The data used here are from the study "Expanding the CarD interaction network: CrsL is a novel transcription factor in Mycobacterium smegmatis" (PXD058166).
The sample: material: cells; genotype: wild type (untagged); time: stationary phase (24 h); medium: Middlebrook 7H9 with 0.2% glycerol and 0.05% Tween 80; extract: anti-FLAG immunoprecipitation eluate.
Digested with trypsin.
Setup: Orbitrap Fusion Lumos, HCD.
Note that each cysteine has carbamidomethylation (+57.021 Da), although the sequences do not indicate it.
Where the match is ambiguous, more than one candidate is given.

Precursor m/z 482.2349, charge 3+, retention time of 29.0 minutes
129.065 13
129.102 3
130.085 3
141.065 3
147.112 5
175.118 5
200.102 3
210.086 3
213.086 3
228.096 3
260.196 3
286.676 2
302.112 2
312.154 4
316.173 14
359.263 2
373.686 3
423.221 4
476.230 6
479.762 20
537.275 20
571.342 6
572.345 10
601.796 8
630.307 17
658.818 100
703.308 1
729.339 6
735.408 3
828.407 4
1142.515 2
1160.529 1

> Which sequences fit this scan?
GAGGEDLVDRWNR
Est. probability: 99%
Runners-up: none

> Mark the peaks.
b2 at 129.065, y1 at 175.118, y4++ at 316.173, y5++ at 373.686, y6++ at 423.221, prec-H2O+++ at 476.230, y7++ at 479.762, y8++ at 537.275, y9++ at 601.796, y10++ at 630.307, y11++ at 658.818, y5-NH3 at 729.339, y6-NH3 at 828.407

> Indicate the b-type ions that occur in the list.
b2.

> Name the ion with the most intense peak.
That peak, m/z 658.818, is y11++: the last 11 residues (GGEDLVDRWNR), charge 2+.